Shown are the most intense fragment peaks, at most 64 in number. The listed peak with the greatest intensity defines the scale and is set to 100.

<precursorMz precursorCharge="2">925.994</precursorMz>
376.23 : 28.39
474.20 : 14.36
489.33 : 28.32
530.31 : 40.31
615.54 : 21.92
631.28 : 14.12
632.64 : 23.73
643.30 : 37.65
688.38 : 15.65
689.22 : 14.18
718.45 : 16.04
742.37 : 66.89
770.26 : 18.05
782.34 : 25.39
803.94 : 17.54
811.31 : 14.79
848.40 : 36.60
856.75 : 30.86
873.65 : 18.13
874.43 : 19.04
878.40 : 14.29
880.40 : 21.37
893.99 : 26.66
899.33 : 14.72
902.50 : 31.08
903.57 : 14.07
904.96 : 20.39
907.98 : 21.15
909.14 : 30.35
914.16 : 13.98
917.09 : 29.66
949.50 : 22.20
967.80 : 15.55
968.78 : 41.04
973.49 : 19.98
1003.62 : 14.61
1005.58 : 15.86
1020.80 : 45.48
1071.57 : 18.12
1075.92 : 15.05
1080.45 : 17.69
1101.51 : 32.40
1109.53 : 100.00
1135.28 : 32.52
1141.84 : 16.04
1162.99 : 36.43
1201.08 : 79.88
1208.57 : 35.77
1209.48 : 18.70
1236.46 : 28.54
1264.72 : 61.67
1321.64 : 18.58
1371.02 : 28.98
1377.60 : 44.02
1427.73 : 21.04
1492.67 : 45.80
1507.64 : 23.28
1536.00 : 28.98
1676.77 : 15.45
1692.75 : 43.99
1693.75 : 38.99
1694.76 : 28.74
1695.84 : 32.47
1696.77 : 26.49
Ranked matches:
1. [TMT6plex]-EGNLVC[Carbamidomethyl]AQYLWLR, confident, 99%
PTMs: a TMT 6/10/11-plex tag on the N-terminus and carbamidomethylation on C6
Chemical formula: C81[13C]4H132N21[15N]O22S
Explained intensity: 39%
Bonds covered: 11 of 12
Protein: Kinetochore-associated protein 1 (KNTC1, P50748)
Protein's organism: Homo sapiens
Measured neutral mass: 1849.973 Da
Fragment assignments:
y8 1109.53
b5 742.37
b9 1264.72
y12 1492.67
b10 1377.60
b3 530.31
b4 643.30
y9 1208.57
b8 1101.51
b6 902.50
parent-18^2 917.09
y7 949.50
b7 973.49
a6 874.43
y9 13C 1209.48
y10 1321.64
y11^2 718.45
b12 1676.77
y3 474.20
y6 878.40
b6 13C 903.57

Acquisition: The sample was sourced from Homo sapiens. Sample conditions: run type: fraction series; strain: Jurkat; material: cells; health: T-cell acute lymphoblastic leukemia cell line; time: 4 hours; tmt channels: vehicle (DMSO) x3, ALV1 1 µM, ALV2 1 µM; fraction: 4. Protein digestion was performed with trypsin. Instrument: Orbitrap Fusion Lumos; fragmentation: CID. Fragment m/z values are accurate only to about 0.5.